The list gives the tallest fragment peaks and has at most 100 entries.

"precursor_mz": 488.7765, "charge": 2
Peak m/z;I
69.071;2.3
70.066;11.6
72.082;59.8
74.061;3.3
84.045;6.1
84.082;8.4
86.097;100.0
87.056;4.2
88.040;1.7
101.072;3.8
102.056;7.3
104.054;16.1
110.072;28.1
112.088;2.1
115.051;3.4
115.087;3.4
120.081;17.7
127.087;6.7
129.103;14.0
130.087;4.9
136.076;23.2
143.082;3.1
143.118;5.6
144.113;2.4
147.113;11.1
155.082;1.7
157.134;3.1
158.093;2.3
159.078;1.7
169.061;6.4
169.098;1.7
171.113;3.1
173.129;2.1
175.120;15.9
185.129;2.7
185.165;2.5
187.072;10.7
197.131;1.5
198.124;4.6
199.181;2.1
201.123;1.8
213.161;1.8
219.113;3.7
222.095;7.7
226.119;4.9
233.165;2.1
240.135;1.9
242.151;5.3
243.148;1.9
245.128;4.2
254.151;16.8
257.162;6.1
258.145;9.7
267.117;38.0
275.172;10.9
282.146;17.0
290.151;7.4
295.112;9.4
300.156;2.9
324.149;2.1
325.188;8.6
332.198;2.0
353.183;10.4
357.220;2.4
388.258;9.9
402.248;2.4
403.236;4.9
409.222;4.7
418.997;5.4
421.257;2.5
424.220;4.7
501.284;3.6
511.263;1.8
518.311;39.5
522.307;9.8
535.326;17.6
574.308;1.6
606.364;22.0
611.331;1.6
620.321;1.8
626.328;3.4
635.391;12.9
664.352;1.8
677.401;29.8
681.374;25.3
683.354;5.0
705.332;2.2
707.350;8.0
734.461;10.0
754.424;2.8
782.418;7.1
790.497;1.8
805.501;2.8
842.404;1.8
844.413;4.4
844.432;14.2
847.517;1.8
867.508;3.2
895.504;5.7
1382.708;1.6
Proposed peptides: {"EGIAAFLQK": 0.99}
Molecular formula: C45H73N11O13
Matched intensity: 41%
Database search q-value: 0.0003
Protein: 2,3-dehydroadipyl-CoA hydratase (HWQ14_17020, A0A7H8UH29)
Residues: 239-247
Observed mass: 975.538 Da
Order not shown by the fragments: E1-G2
Peak labels: 84.045 (E-H2O immonium), 84.082 (K-NH3 immonium), 86.097 (L/I immonium), 101.072 (Q immonium), 102.056 (a1), 120.081 (F immonium), 129.103 (y1-H2O), 130.087 (y1-NH3), 147.113 (y1), 159.078 (a2), 169.061 (b2-H2O), 187.072 (b2), 242.151 (internal GIA), 257.162 (y2-H2O), 258.145 (y2-NH3), 275.172 (y2), 282.146 (b3-H2O), 290.151 (internal AAF), 300.156 (b3), 332.198 (internal AFL), 353.183 (b4-H2O), 388.258 (y3), 403.236 (internal IAAF), 424.220 (b5-H2O), 535.326 (y4), 606.364 (y5), 677.401 (y6)

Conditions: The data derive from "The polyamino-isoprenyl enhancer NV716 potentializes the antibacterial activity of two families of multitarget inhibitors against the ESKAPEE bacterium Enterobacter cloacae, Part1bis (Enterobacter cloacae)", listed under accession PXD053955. This one is from Enterobacter cloacae. For digestion, trypsin was used. Spectra from Q Exactive Plus. Note that fragments of known charge are reported as if singly charged.